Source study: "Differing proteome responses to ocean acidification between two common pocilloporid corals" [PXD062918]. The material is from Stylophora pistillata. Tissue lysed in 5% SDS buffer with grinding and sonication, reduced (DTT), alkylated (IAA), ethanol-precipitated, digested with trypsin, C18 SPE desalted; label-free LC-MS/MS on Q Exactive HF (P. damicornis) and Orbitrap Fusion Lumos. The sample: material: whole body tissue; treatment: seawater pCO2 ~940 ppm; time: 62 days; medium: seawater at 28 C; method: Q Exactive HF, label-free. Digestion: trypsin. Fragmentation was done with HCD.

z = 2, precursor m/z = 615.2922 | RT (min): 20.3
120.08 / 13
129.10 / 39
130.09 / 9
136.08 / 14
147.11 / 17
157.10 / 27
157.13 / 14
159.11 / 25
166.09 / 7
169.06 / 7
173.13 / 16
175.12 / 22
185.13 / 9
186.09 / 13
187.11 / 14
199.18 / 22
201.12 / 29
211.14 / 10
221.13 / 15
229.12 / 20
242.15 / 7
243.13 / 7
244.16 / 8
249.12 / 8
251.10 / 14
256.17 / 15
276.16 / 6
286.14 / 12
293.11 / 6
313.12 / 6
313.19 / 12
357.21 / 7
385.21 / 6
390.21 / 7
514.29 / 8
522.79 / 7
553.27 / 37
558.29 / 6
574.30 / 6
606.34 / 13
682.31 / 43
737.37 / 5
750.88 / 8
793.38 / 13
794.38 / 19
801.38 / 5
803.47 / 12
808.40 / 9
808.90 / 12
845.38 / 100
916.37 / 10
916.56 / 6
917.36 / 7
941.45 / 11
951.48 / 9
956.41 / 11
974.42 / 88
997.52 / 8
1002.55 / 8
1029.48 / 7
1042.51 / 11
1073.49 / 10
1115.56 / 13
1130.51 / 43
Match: VGVEYEYNTR
Conf.: near certain
Runners-up: n/a
Molecular formula: C54H80N14O19; Calculated monoisotopic mass: 1228.5724 Da; Precursor mass error: -2.1 ppm; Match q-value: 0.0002; Organism: Stylophora pistillata; Neutral mass: 1228.570 Da
Identified fragments:
129.10: a2
136.08: immonium Y
157.10: b2
175.12: y1
201.12: int VE-28
229.12: int VE
256.17: b3
276.16: y2
286.14: int GVE
293.11: int EY
357.21: a4
385.21: b4
390.21: y3
553.27: y4
682.31: y5
845.38: y6
956.41: y7-18
974.42: y7
1073.49: y8
1130.51: y9